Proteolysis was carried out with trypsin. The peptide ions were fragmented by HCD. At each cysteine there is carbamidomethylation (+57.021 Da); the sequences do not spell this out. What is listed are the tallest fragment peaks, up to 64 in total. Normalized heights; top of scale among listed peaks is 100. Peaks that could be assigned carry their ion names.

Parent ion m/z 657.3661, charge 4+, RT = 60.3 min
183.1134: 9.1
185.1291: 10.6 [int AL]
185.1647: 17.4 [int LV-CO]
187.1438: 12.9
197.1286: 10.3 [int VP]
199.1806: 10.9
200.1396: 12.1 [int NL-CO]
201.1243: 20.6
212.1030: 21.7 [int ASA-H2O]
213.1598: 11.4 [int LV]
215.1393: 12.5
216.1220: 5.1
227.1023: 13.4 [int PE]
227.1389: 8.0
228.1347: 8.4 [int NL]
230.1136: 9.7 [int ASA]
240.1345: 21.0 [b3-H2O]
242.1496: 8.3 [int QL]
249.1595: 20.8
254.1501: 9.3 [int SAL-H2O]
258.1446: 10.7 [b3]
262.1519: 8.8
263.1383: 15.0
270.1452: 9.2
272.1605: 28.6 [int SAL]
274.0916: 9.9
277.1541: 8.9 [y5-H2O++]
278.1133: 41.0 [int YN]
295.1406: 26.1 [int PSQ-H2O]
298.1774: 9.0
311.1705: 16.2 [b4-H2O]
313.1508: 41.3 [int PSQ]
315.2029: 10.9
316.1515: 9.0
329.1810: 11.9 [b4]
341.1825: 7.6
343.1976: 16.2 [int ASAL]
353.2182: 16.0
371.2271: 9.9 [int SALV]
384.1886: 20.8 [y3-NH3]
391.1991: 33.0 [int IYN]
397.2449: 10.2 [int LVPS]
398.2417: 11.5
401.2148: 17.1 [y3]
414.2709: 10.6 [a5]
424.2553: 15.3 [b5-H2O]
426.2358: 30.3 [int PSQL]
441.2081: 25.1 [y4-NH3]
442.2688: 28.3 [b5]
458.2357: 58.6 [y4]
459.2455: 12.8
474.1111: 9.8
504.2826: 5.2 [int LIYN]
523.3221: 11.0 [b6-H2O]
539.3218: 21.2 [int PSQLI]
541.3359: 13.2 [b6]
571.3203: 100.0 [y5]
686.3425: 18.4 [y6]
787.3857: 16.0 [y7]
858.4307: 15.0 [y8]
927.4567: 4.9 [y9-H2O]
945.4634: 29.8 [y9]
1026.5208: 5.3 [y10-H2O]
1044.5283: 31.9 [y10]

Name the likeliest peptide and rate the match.
VASALVPSQLIYNLIVSATDLGPER
How sure: very high

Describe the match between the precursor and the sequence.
-0.9 ppm, based on a calculated m/z of 657.3667.

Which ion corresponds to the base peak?
The peak at m/z 571.3203 is y5: the last 5 residues (LGPER), charge 1+.

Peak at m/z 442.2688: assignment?
Identity of m/z 442.2688: b5 - the first 5 residues (VASAL), charge 1+.

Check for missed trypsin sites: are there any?
Zero missed sites.